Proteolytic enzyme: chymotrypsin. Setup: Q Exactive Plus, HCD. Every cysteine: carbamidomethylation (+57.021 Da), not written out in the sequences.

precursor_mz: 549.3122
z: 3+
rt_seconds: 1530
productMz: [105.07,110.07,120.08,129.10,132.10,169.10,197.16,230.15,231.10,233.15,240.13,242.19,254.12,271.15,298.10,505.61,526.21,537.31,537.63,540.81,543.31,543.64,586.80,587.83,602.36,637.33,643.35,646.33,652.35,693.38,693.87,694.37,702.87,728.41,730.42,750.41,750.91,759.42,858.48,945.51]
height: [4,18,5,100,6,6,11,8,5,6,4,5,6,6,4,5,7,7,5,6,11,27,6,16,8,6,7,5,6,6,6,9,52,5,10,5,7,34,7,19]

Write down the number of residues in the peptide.
Residue count: 14.

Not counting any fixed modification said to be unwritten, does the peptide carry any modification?
The answer is no.

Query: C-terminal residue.
Leucine or isoleucine, written L/I.

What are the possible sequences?
KLTETKSQQNRVTL (very strong, 99%)

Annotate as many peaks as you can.
132.10: y1+
233.15: y2+
602.36: y5+
730.42: y6+
858.48: y7+
945.51: y8+
537.31: y9++
587.83: y10++
652.35: y11++
702.87: y12++
759.42: y13++
242.19: b2+
643.35: y11-H2O++
693.87: y12-H2O++
750.41: y13-H2O++
750.91: y13-NH3++
543.31: prec-H2O+++
543.64: prec-NH3+++
230.15: int TK
231.10: int TE
271.15: int NR
694.37: y12-H2O++ isotope